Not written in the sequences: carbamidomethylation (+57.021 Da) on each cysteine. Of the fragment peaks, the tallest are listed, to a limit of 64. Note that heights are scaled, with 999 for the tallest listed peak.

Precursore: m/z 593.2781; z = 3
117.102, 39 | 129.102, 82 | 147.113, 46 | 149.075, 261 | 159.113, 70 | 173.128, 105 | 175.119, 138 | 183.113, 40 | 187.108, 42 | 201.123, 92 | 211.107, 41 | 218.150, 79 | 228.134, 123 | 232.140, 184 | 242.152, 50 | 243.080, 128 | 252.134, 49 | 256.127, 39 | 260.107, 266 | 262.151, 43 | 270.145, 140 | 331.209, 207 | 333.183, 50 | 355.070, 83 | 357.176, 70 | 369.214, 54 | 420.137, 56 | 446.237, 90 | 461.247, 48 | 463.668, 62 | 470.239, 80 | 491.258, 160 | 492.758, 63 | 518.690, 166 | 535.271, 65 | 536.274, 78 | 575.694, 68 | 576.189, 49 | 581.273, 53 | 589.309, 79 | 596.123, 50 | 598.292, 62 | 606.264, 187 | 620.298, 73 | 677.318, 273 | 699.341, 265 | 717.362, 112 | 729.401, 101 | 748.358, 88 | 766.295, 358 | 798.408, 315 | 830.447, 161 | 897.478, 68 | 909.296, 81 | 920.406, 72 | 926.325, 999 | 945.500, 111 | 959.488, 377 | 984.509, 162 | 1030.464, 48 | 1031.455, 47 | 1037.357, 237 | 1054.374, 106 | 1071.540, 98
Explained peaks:
175.119 → y1
262.151 → y2
491.258 → y4
620.298 → y5
677.318 → y6
748.358 → y7
920.406 → y9
1030.464 → b10
Suggested sequence: LKSEDGVEGDAGETQSR
Certainty: 90%
Calculated monoisotopic mass: 1776.8126 Da
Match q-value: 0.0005
Looks chimeric with: LSSVVTQHDAK (2+), giving y1 147.113, b2 201.123, y2 218.150, y4 470.239, y5 598.292, y6 699.341, y7 798.408, y8 897.478, y9 984.509, y10 1071.540

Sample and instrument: Biological source: Bos taurus. The sample: strain: Holstein; material: rumen epithelium. Enzyme used for proteolysis: trypsin. Measured on Q Exactive HF (HCD).